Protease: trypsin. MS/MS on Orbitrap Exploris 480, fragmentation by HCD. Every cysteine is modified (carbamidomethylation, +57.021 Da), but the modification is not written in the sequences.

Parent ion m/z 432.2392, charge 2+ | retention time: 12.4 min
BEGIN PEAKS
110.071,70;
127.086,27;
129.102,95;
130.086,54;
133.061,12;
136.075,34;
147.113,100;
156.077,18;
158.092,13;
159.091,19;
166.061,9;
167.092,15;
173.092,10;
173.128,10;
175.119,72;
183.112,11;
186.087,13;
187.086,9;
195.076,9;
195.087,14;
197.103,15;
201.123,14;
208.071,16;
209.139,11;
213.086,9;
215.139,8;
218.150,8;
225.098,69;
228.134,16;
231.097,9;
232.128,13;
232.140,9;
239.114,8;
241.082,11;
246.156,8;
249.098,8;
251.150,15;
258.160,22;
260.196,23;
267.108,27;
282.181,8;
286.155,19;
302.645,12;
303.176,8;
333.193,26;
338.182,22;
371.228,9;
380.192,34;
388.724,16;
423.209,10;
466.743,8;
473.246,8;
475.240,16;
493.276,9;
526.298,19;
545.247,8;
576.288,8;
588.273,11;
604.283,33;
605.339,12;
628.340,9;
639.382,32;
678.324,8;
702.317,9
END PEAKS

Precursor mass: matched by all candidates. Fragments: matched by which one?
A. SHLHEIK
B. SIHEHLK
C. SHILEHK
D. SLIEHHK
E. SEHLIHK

It is A, SHLHEIK.

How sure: 99%
Labelled peaks: 110.071 -> immonium H | 129.102 -> y(1)-H2O | 130.086 -> y(1)-NH3 | 147.113 -> y(1) | 197.103 -> a(2) | 225.098 -> b(2) | 260.196 -> y(2) | 302.645 -> b(5)²⁺ | 338.182 -> b(3) | 371.228 -> y(3)-H2O | 380.192 -> int(LHE) | 388.724 -> y(6)²⁺ | 475.240 -> b(4) | 493.276 -> int(LHEI) | 526.298 -> y(4) | 576.288 -> a(5) | 604.283 -> b(5) | 639.382 -> y(5)